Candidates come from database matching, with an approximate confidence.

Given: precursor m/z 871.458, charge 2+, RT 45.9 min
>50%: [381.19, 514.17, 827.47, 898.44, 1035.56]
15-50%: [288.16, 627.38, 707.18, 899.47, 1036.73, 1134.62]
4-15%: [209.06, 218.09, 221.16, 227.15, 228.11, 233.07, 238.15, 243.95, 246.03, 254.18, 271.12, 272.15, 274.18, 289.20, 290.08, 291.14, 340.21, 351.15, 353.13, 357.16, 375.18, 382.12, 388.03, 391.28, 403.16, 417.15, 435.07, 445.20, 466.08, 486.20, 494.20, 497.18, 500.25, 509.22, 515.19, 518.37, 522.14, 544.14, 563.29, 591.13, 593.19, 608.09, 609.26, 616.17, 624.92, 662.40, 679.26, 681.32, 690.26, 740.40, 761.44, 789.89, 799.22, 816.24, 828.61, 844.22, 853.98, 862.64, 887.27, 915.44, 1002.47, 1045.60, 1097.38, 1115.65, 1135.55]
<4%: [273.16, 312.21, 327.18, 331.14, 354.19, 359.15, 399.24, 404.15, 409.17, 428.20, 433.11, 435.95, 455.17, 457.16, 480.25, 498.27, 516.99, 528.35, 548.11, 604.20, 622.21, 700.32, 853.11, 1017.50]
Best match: YGC(+57.02)INVHASLLPELR
Estimated confidence: very strong, 99%
Chemical formula: C77H124N22O22S | Theoretical neutral mass: 1740.8981 Da | Intensity explained: 67% | Backbone bonds with an ion: 12 of 14 | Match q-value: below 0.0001 | Source protein: Methionyl-tRNA formyltransferase (fmt, P94463) | Protein positions: 102-116 | Order not fixed by the main ion series: Y1-G2, L14-R15
Labelled peaks: 221.16 b2, 271.12 y2-NH3, 288.16 y2, 353.13 a3, 381.19 b3, 382.12 b3+i, 399.24 y3-H2O, 417.15 y3, 466.08 a4, 494.20 b4, 497.18 y4-NH3, 498.27 y4-NH3+i, 514.17 y4, 515.19 y4+i, 518.37 y9²⁺, 591.13 b5-NH3, 624.92 y11²⁺, 627.38 y5, 679.26 a6, 690.26 b6-NH3, 707.18 b6, 740.40 y6, 827.47 y7, 828.61 y7+i, 844.22 b7, 862.64 p-H2O²⁺, 898.44 y8, 899.47 y8+i, 915.44 b8, 1002.47 b9, 1017.50 y9-H2O, 1035.56 y9, 1036.73 y9+i, 1134.62 y10, 1135.55 y10+i

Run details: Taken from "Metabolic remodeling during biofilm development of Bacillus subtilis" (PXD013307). This sample is of Bacillus subtilis subsp. subtilis NCIB 3610 = ATCC 6051 = DSM 10 origin. Experimental condition: strain: NCIB 3610; material: pellicle biofilm cells; time: 32 h. The sample was digested using trypsin. Fragmentation method: HCD. Expect fragment mass errors of up to 0.5 m/z.